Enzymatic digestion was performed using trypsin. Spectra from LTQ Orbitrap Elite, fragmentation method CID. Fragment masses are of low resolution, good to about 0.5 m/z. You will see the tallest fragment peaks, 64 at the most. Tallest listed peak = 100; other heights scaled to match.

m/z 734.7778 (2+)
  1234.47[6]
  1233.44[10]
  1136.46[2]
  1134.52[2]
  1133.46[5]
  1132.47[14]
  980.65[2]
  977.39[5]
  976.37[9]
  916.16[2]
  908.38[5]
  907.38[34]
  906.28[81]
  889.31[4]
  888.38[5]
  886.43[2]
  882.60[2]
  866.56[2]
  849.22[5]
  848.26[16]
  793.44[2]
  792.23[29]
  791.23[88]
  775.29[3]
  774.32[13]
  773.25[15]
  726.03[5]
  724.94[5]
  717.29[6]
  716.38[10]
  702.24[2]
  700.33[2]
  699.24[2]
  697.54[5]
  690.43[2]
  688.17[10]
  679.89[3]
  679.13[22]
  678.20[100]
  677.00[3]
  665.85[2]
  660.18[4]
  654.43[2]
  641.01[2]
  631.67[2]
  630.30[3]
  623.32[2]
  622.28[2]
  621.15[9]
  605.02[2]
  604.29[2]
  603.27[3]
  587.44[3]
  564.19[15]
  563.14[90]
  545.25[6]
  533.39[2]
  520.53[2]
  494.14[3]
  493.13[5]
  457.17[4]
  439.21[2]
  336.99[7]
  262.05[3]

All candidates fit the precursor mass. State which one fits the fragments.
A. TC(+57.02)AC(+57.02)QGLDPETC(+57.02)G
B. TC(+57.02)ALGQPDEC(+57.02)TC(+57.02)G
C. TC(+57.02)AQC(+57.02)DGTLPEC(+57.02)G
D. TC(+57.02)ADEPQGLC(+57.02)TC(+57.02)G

A. Series b and y, matched ions: 13 for A, 6 for B, 6 for C and 5 for D.

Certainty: 99%
What each peak is:
262.05 → b2
336.99 → y3
493.13 → b4
563.14 → y5
564.19 → y5+i
603.27 → b5-18
621.15 → b5
622.28 → b5+i
678.20 → y6
679.13 → y6+i
773.25 → b7-18 or y7-18
791.23 → y7
792.23 → y7+i
848.26 → y8
849.22 → y8+i
888.38 → b8-18
906.28 → b8
907.38 → b8+i
976.37 → y9
977.39 → y9+i
1132.47 → b10
1133.46 → b10+i
1136.46 → y10
1233.44 → b11
1234.47 → b11+i